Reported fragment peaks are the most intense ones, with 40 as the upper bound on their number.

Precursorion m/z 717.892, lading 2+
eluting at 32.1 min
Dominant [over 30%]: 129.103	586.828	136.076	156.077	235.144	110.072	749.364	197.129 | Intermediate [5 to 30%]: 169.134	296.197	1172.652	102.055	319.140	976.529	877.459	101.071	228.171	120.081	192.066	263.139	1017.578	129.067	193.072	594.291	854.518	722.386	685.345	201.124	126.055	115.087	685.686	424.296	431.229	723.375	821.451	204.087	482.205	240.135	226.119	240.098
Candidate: YVPVVKPVAYYH - secure
Modifications: none | Elemental formula: C72H103N15O16 | Theoretical neutral mass: 1433.7707 Da | Explained intensity: 66% | Cleavages seen: 7 of 11 | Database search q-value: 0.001 | Taxon: Diaphorina citri
Explained peaks: 586.828 [y10²⁺] | 136.076 [immonium Y] | 156.077 [y1] | 235.144 [a2] | 110.072 [immonium H] | 749.364 [y6] | 197.129 [internal VP] | 169.134 [internal VP-CO] | 296.197 [internal VPV] | 1172.652 [y10] | 319.140 [y2] | 976.529 [y8] | 877.459 [y7] | 228.171 [internal VK] | 263.139 [b2] | 594.291 [internal PVAYY] | 424.296 [internal PVVK] | 431.229 [internal PVAY] | 482.205 [y3]

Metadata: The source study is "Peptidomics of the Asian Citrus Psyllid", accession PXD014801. The sample was obtained from Diaphorina citri. Enzyme: none (no digestion step). Spectrometer: Orbitrap Fusion Lumos.